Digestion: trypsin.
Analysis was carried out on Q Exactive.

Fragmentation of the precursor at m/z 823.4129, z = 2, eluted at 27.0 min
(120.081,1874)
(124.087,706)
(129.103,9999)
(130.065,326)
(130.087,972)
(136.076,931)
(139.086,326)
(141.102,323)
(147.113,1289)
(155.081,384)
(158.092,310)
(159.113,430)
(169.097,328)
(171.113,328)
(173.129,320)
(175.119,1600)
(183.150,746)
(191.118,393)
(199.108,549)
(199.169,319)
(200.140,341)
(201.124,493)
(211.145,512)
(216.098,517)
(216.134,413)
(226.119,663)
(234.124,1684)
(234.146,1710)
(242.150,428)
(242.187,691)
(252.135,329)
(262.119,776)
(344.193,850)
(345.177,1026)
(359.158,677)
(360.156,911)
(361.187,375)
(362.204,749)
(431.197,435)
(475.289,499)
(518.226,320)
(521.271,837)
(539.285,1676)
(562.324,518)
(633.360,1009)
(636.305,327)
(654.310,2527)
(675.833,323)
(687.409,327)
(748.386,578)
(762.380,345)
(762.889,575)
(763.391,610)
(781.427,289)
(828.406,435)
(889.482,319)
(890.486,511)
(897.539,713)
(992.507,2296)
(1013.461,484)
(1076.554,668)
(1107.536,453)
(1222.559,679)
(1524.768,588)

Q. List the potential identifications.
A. (-17.03)-QALKDDPFDASLQSK
Conf.: 99%

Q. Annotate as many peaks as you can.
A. 147.113 = y1; 234.146 = y2; 362.204 = y3; 475.289 = y4; 562.324 = y5; 633.360 = y6; 748.386 = y7; 992.507 = y9; 1107.536 = y10; 1222.559 = y11; 675.833 = y12 2+; 539.285 = b5; 654.310 = b6; 1013.461 = b9; 129.103 = y1-H2O; 130.087 = y1-NH3; 216.134 = y2-H2O; 344.193 = y3-H2O; 345.177 = y3-NH3; 521.271 = b5-H2O; 636.305 = b6-H2O; 155.081 = a2; 359.158 = KDD internal; 360.156 = DPF internal; 431.197 = PFDA internal; 518.226 = PFDAS internal; 120.081 = immonium F